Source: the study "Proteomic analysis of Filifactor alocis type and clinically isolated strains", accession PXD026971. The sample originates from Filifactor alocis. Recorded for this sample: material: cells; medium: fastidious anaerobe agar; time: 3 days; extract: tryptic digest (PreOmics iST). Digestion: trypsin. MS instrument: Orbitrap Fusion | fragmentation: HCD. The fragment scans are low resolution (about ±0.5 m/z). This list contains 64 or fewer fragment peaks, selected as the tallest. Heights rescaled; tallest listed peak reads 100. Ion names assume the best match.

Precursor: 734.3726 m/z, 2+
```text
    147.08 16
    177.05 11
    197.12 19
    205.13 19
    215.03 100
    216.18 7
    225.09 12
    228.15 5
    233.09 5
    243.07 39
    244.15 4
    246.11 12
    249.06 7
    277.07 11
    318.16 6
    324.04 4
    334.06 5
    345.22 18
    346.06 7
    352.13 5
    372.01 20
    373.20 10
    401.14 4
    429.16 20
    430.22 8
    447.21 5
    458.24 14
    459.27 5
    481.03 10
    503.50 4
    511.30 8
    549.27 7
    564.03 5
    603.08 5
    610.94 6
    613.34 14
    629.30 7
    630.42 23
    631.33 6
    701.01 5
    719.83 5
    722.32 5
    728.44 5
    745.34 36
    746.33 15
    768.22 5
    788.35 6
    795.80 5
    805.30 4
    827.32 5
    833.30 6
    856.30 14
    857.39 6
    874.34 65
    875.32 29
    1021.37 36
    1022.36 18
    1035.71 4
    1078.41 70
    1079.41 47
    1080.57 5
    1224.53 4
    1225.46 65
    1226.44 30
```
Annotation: y_1 147.08, a_2 215.03, b_2-18 225.09, y_2-18 228.15, b_2 243.07, y_2 246.11, y_3 345.22, b_3-18 372.01, b_4-18 429.16, b_4-18 isotope 430.22, b_4 447.21, y_4 458.24, y_4 isotope 459.27, y_9^2+ 511.30, y_6-17 or y_11^2+ 613.34, y_6 630.42, y_6 isotope 631.33, y_7 745.34, y_7 isotope 746.33, y_8-18 856.30, y_8 874.34, y_8 isotope 875.32, y_9 1021.37, y_9 isotope 1022.36, y_10 1078.41, y_10 isotope 1079.41, y_11 1225.46, y_11 isotope 1226.44
Peptide: EIFGFEN[+0.9840]GDIVVK
How sure: good
Mods: deamidation on N7 | Formula: C68H102N14O22 | Calculated monoisotopic mass: 1466.7293 Da | Explained intensity: 76% | Source protein: Uncharacterized protein (HMPREF0389_00414, D6GS58) | Order not fixed by the main ion series: E1-I2, G8-D9